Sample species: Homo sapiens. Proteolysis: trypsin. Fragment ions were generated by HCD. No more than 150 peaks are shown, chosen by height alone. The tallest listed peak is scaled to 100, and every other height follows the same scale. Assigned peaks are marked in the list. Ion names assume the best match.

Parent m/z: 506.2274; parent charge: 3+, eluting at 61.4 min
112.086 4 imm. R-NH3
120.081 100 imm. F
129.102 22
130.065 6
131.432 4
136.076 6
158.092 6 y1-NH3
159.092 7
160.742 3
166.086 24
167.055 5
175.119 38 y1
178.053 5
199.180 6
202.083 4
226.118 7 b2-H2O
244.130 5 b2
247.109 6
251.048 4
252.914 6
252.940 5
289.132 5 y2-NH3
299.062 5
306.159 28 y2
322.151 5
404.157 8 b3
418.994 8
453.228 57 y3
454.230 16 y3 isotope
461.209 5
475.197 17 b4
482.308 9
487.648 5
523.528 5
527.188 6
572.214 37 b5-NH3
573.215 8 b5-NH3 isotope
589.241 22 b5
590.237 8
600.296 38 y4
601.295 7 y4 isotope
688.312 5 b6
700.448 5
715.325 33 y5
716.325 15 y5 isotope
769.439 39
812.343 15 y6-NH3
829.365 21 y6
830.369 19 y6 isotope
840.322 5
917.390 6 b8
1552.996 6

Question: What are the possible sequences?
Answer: KDC[Carbamidomethyl]ANVNDFFMR
Probability correct: 99%